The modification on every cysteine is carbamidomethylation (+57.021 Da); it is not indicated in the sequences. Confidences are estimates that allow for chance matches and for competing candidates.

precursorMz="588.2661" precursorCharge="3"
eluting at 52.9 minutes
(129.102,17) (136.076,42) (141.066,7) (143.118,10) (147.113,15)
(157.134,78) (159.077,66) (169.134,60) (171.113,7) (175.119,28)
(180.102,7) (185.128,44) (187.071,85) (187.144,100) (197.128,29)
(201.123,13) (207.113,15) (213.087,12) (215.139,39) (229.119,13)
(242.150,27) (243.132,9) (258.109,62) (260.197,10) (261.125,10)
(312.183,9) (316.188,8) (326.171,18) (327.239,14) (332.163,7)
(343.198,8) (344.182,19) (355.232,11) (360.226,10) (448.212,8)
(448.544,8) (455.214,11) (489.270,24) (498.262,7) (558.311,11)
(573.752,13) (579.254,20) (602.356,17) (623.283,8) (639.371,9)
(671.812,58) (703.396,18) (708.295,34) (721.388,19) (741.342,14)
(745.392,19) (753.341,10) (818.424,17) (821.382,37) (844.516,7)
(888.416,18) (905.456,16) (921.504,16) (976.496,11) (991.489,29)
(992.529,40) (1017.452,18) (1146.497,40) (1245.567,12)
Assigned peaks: 175.119 (y1), 498.262 (y3), 741.342 (y5), 888.416 (y6), 1017.452 (y7), 1146.497 (y8), 573.752 (y8^2+), 1245.567 (y9), 623.283 (y9^2+), 671.812 (y10^2+), 753.341 (y11^2+), 187.071 (b2), 258.109 (b3), 159.077 (a2), 326.171 (internal PVE), 332.163 (internal AYP), 455.214 (internal PVEE), 136.076 (Imm-Y)
Interpretation: DAAYPVEEFS[Formyl]QWHR (prob. 85%); none of these (prob. 15%)
Mods: formylation on S10; Molecular formula: C80H107N21O25; Calculated monoisotopic mass: 1761.7747 Da; Precursor error: +1.0 ppm; Intensity explained: 35%; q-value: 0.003; Source protein: Uncharacterized protein (PSYICH_LOCUS1702, A0A9P0CBI3); Location: 175-188; Observed mass: 1761.776 Da; Order not fixed by the main ion series: D1-A2, S10-Q11, W12-H13

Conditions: Sampled organism(s): Psylliodes chrysocephalus. Experimental condition: material: whole body, adult females (pool of 4). Enzyme used for proteolysis: trypsin. Note that the data were acquired on Q Exactive with HCD fragmentation.